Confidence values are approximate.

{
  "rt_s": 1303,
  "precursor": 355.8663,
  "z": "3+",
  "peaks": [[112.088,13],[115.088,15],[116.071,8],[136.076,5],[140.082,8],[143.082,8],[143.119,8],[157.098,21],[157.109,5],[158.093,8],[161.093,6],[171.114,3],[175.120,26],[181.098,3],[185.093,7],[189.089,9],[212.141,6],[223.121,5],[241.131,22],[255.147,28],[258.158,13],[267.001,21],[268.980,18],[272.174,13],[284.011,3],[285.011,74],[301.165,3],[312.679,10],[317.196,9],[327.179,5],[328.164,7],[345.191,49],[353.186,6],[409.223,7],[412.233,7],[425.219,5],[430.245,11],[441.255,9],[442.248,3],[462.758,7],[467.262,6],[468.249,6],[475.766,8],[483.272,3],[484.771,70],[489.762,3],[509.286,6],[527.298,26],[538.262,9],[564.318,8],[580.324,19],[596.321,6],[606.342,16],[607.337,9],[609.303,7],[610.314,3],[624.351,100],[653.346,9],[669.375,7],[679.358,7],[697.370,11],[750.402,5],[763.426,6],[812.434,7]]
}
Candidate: PSTRPPGTPR
Certainty: firm
Lower-ranked matches: none close
Theoretical neutral mass: 1064.5727 Da | Error: +4.1 ppm | Cleavages seen: 7 of 9 | Protein: Tectonic-1 (TCTN1, Q2MV58) | Residues: 49-58
Ion assignments: y(6) at 624.351, y(9)²⁺ at 484.771, internal STR at 345.191, y(2)-NH3 at 255.147, y(5) at 527.298, y(1) at 175.120, a(2) at 157.098, y(6)-H2O at 606.342, imm. R-NH3 at 112.088, y(2) at 272.174, internal TR at 258.158, y(4) at 430.245, y(6)²⁺ at 312.679, y(8)²⁺ at 441.255, internal ST at 189.089, y(1)-NH3 at 158.093, y(9)-H2O²⁺ at 475.766, y(4)-H2O at 412.233, b(2) at 185.093, internal PPGT at 353.186, y(5)-H2O at 509.286, y(7)-NH3 at 763.426, internal ST-CO at 161.093, y(1)-H2O at 157.109, internal STR-H2O at 327.179, b(4)-NH3 at 425.219, b(4) at 442.248

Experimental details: Taxon: Homo sapiens. Fragmentation type: HCD.